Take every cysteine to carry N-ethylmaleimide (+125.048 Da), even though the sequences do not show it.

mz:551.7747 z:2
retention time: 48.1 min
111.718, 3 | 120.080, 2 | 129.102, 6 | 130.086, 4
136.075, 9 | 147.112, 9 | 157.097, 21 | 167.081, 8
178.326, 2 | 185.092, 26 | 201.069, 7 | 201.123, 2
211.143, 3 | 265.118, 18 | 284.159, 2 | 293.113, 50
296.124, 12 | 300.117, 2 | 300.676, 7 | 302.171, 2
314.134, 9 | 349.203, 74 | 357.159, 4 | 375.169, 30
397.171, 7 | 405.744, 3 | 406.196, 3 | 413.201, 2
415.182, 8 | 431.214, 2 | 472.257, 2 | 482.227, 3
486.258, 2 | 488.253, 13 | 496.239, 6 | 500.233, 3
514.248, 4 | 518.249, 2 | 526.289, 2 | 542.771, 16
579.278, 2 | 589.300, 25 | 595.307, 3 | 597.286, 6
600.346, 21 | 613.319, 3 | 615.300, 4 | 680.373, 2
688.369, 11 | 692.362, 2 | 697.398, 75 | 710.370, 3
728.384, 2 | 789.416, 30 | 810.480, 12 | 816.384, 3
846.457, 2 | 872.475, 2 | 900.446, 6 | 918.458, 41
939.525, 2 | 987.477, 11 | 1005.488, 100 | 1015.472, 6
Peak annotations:
147.11  y1 +K
375.17  y2 +C
488.25  y3 +L
589.30  y4 +T
688.37  y5 +V
789.42  y6 +T
918.46  y7 +E
1005.49  y8 +S
185.09  b2 +PS
314.13  b3 +E
415.18  b4 +T
514.25  b5 +V
615.30  b6 +T
728.38  b7 +L
129.10  y1-18
130.09  y1-17
357.16  y2-18
900.45  y7-18
987.48  y8-18
167.08  b2-18
296.12  b3-18
397.17  b4-18
496.24  b5-18
597.29  b6-18
710.37  b7-18
157.10  a2
486.26  a5
542.77  precursor-18^2
201.12  int TV
284.16  int TVT-18
302.17  int TVT
431.21  int ETVT
First choice: PSETVTLCK
Chance of being right: 0.99
PTMs: only the fixed ones; Formula: C47H79N11O17S; Calculated monoisotopic mass: 1101.5376 Da; Precursor error: -2.5 ppm; Intensity explained: 57%; Backbone bonds with an ion: 8 of 8; Precursor neutral mass: 1101.535 Da; Order taken from the database: none

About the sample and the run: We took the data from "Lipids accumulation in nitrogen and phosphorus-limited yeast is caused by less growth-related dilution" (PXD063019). The study's record names Yarrowia lipolytica and Rhodotorula toruloides. Enzyme: trypsin. The fragmentation method was HCD.